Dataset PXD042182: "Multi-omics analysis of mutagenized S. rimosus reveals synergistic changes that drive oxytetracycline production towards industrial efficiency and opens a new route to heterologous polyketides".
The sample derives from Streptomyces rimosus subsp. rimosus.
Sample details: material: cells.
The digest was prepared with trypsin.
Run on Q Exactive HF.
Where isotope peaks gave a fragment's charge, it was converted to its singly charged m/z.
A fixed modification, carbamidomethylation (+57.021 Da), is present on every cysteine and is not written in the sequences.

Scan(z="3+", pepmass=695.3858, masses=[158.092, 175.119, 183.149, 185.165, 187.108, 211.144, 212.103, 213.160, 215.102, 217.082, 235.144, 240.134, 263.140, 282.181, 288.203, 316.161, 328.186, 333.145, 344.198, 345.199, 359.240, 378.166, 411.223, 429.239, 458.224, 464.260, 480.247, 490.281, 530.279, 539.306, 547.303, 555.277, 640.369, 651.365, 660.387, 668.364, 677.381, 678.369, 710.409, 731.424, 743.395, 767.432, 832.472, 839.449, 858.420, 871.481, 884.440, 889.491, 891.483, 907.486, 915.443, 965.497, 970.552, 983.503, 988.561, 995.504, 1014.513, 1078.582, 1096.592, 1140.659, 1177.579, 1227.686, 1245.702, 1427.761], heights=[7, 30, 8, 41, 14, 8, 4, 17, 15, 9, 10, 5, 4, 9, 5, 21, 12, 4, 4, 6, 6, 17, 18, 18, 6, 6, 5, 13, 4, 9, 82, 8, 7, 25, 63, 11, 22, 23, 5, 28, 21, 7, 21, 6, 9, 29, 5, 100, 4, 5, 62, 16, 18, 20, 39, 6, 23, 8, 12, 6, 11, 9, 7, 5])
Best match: VIDTPLAESGIVGTAIGMALR
P(correct): 0.99
Lower-ranked matches: none close
PTMs: none
Elemental formula: C91H158N24O29S
Error: +0.4 ppm
Cleavages seen: 16 of 20
Species: Streptomyces rimosus
Neutral mass: 2083.136 Da
Peak labels: y1 at 175.119, y2 at 288.203, y3 at 359.240, y4 at 490.281, y5 at 547.303, y6 at 660.387, y7 at 731.424, y8 at 832.472, y9 at 889.491, y10 at 988.561, y13 at 1245.702, b2 at 213.160, b3 at 328.186, b4 at 429.239, b7 at 710.409, b8 at 839.449, b10 at 983.503, b11 at 1096.592, y1-NH3 at 158.092, y5-NH3 at 530.279, y9-H2O at 871.481, y10-H2O at 970.552, y12-H2O at 1140.659, y13-H2O at 1227.686, y15-H2O at 1427.761, b4-H2O at 411.223, b10-H2O at 965.497, b11-H2O at 1078.582, a2 at 185.165, int(PL-CO) at 183.149, int(PL) at 211.144, int(DT) at 217.082, int(PLA) at 282.181, int(PLAESG) at 555.277